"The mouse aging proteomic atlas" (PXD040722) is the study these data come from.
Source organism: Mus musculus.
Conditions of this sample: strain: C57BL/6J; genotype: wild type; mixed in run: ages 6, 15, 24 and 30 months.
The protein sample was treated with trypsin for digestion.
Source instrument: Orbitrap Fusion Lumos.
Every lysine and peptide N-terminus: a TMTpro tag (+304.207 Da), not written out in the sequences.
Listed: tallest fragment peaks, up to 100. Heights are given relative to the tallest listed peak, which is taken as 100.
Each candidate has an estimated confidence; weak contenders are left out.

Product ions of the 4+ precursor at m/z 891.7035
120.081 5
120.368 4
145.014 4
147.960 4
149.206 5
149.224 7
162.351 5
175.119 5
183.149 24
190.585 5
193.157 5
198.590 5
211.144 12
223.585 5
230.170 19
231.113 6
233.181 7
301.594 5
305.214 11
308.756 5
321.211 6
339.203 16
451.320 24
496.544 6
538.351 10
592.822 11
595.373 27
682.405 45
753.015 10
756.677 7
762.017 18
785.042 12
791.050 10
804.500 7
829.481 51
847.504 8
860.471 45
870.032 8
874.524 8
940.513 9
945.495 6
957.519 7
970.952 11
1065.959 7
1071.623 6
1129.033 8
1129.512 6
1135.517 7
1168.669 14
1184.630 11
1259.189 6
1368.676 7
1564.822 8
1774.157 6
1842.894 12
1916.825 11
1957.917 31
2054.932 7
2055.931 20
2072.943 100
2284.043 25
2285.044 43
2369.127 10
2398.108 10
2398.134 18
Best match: GRSPAQPADREEEDDDPNLPIQFSGSK (0.90)
Monoisotopic mass: 3562.7785 Da; Intensity explained: 59%; Backbone bonds with an ion: 10 of 26; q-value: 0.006; From protein: Ubiquinol-cytochrome c reductase complex assembly factor 4 (Uqcc4, Q6RUT7); Species: Mus musculus; Observed mass: 3562.785 Da; Stretches of unproven order: G1-D9, R10-D14, P17-N18, L19-Q22
Peak labels: imm. F = 120.081, int(LP-CO) = 183.149, int(LP) = 211.144, cleaved tag = 305.214, int(PIQ) = 339.203, y1 = 451.320, y2 = 538.351, b9^2 = 592.822, y3 = 595.373, y4 = 682.405, b18^3 = 762.017, y5 = 829.481, y6-NH3 = 940.513, b15-NH3^2 = 970.952, b9 = 1184.630, b14 = 1842.894, b15 = 1957.917, b16-H2O = 2054.932, b16-NH3 = 2055.931, b16 = 2072.943, b18 = 2284.043, b18+i = 2285.044